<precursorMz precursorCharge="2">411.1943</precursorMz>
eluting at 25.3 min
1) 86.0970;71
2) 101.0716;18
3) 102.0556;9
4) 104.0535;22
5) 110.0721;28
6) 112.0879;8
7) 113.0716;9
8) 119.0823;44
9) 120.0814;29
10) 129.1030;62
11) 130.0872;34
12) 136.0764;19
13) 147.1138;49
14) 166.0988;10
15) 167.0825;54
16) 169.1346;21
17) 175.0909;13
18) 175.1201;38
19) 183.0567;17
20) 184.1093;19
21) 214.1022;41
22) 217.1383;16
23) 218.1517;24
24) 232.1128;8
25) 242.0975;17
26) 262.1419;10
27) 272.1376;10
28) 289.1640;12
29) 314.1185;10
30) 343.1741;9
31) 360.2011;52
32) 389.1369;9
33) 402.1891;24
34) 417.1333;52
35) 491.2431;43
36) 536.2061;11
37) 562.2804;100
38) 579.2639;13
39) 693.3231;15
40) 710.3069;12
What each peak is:
101.0716: a1
104.0535: Imm-M
112.0879: Imm-R-NH3
175.1201: y1
232.1128: a2
242.0975: b2-H2O
272.1376: y2-NH3
289.1640: y2
314.1185: b3-NH3
343.1741: y3-NH3
360.2011: y3
402.1891: prec-H2O++
491.2431: y4
562.2804: y5
693.3231: y6
Suggested sequence: QMAMANR, firm, 99%
Molecular formula: C31H56N12O10S2; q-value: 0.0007; Protein match: Heat shock protein hsp20.1 (Hsp20.1, Q5R1P6); Protein positions: 48-54; Taxon: Bombyx mori; Order not shown by the fragments: none

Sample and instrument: Taxonomy: Bombyx mori. The sample: material: whole animal; time: egg, freshly laid (white); stage: egg. The protease here was trypsin. Spectra were acquired by HCD fragmentation; the instrument was Orbitrap Exploris 480.